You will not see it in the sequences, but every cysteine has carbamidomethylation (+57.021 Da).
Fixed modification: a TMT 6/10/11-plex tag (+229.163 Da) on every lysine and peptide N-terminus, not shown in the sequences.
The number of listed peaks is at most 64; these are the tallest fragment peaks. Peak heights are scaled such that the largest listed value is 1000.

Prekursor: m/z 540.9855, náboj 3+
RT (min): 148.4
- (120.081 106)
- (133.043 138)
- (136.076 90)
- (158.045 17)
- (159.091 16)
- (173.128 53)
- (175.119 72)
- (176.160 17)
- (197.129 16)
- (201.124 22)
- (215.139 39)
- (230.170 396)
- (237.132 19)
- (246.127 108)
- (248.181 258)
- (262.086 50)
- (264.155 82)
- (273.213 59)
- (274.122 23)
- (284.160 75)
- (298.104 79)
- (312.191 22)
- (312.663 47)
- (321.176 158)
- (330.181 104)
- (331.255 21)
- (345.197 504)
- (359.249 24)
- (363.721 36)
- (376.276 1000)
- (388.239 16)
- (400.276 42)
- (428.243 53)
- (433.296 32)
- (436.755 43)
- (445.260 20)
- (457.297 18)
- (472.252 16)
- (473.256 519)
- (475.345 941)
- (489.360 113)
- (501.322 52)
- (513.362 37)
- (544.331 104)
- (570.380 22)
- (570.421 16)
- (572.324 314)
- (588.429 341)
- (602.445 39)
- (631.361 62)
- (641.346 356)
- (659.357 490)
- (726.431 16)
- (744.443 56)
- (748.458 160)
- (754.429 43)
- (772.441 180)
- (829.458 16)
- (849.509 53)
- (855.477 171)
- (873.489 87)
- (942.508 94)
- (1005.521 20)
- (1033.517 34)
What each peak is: 376.276 -> y1+; 475.345 -> y2+; 588.429 -> y3+; 748.458 -> y4+; 849.509 -> y5+; 345.197 -> b1+; 473.256 -> b2+; 572.324 -> b3+; 659.357 -> b4+; 772.441 -> b5+; 873.489 -> b6+; 1033.517 -> b7+; 359.249 -> y1-NH3+; 570.421 -> y3-H2O+; 641.346 -> b4-H2O+; 754.429 -> b5-H2O+; 855.477 -> b6-H2O+; 445.260 -> a2+; 544.331 -> a3+; 631.361 -> a4+; 744.443 -> a5+; 1005.521 -> a7+; 173.128 -> internal-SL-CO; 197.129 -> internal-LT-H2O; 201.124 -> internal-SL; 215.139 -> internal-LT; 246.127 -> internal-CL-CO; 262.086 -> internal-TC; 274.122 -> internal-CL; 133.043 -> immonium C(cam); 230.170 -> intact tag
Assignment: N(deam)QVSLTCLVK
ID confidence: very high, 99%
Modified residues: deamidation on N1; Precursor mass error: +1.5 ppm; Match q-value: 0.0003; Neutral mass: 1619.935 Da; Order taken from the database: none

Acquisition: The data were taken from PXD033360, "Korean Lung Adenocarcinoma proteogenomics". In terms of species, the sample is from Homo sapiens. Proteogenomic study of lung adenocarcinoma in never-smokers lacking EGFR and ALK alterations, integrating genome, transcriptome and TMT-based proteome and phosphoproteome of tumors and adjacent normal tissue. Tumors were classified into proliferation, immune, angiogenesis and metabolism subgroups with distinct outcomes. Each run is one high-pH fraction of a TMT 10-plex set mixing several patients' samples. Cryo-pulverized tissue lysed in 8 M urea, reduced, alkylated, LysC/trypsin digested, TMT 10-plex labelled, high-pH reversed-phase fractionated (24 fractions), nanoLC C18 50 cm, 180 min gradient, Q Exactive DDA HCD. For digestion, trypsin was used. Acquisition details: instrument Q Exactive, fragmentation HCD.